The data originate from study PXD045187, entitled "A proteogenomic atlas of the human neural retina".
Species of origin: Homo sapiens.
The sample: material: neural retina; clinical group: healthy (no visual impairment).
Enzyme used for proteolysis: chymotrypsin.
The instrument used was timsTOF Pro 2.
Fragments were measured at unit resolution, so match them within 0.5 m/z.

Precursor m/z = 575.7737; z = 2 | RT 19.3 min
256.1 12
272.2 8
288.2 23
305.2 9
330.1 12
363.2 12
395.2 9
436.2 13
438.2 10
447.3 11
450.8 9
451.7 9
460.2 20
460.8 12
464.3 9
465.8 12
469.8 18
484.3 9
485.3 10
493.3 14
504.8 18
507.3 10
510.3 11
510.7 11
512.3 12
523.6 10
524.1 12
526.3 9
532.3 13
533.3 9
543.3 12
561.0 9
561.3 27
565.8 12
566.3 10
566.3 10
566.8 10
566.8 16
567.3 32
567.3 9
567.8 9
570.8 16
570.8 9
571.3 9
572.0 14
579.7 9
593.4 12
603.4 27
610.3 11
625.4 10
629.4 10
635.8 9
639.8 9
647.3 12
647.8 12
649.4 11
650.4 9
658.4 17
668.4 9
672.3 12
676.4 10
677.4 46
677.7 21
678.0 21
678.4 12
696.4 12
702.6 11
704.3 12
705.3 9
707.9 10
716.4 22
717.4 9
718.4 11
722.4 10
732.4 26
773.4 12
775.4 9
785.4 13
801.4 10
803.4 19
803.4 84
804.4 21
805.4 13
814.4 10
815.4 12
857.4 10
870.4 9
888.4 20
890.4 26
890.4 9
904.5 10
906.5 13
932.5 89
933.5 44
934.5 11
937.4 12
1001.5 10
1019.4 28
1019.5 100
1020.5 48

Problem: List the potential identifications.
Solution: MSEAERVSEL
ID confidence: 0.99

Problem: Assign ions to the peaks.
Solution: 330.1 = b3-H2O or y3-H2O, 447.3 = y4, 566.8 = precursor-H2O(2+), 603.4 = y5, 704.3 = b6, 732.4 = y6, 785.4 = y7-H2O or b7-H2O, 803.4 = y7, 804.4 = y7 M+1, 890.4 = b8, 932.5 = y8, 933.5 = y8 M+1, 1001.5 = b9-H2O or y9-H2O, 1019.5 = y9, 1020.5 = y9 M+1

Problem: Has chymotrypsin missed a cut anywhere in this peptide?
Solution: No site was missed.